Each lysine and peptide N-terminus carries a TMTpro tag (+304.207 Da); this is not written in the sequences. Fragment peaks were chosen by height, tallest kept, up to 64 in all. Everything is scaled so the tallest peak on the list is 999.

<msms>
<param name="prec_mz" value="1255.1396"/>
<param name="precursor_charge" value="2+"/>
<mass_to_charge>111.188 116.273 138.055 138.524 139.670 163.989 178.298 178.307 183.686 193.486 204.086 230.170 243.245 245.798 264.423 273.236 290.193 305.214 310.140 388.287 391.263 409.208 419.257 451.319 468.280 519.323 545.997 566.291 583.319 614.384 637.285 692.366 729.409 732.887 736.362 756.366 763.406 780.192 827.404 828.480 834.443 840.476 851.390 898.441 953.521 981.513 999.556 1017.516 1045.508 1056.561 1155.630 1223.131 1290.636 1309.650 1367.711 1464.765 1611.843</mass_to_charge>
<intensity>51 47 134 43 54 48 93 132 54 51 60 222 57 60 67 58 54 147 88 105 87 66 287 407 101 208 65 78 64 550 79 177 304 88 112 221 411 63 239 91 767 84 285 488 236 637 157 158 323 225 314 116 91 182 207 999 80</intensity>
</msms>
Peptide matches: {"NM[+15.9949]W[+3.9949]AAFPPDVGGNVDYK": 0.90}
Modified residues: oxidation on M2 and oxidation to kynurenine on W3 | Elemental formula: C101[13C]14H171N23[15N]4O33S | Theoretical neutral mass: 2508.2604 Da | Mass error: +1.7 ppm | Intensity explained: 72%
Peak labels: {"y1": 451.319, "y2": 614.384, "y3": 729.409, "y4": 828.480, "y7": 1056.561, "y8": 1155.630, "y10": 1367.711, "y11": 1464.765, "y11^2": 732.887, "y12": 1611.843, "b1": 419.257, "b2": 566.291, "b3": 756.366, "b4": 827.404, "b5": 898.441, "b6": 1045.508, "b3-CH4SO": 692.366, "b4-CH4SO": 763.406, "b5-CH4SO": 834.443, "b6-CH4SO": 981.513, "b9-CH4SO": 1290.636, "a1": 391.263, "a6": 1017.516, "parent-CH4SO^2": 1223.131, "internal-PPD": 310.140, "internal-PPDV": 409.208, "cleaved tag": 305.214}

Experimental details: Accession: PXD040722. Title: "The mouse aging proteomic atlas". Sample: Mus musculus. Sample details: strain: C57BL/6J; genotype: wild type; mixed in run: ages 6, 15, 24 and 30 months. The digesting enzyme was trypsin. Run on Orbitrap Fusion Lumos.